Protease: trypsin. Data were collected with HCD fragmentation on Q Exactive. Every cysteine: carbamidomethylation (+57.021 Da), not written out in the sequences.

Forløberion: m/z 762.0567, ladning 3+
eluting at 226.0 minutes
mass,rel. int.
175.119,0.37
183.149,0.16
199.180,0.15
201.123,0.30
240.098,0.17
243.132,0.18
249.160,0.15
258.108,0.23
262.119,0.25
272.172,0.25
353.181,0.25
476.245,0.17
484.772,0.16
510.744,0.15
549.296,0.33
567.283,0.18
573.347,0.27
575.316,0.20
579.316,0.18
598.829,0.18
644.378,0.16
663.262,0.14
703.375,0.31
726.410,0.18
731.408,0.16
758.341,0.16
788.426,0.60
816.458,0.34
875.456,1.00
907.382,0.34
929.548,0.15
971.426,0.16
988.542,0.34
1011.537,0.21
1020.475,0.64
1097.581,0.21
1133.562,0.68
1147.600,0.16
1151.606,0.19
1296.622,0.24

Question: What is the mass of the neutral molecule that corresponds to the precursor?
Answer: The m/z less the proton mass (1.00728), all multiplied by 3, is 2283.148 Da.

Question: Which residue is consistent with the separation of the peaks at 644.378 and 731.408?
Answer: The separation is 87.030, consistent with serine (S) at residue mass 87.032.

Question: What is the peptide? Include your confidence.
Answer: [Gln->pyro-Glu]-QTHPDTPFILYISGSAGVLER
Assignment confidence: near certain

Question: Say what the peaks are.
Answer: 175.119 -> y1 | 201.123 -> internal-IS | 243.132 -> internal-LE | 510.744 -> b9 2+ | 567.283 -> b10 2+ | 644.378 -> y6 | 731.408 -> y7 | 788.426 -> y8 | 875.456 -> y9 | 907.382 -> b8 | 988.542 -> y10 | 1020.475 -> b9 | 1133.562 -> b10 | 1151.606 -> y11 | 1296.622 -> b11

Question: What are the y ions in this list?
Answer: y1, y6, y7, y8, y9, y10 and y11.

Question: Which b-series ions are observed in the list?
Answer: b8, b9, b10 and b11.

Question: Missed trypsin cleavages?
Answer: None.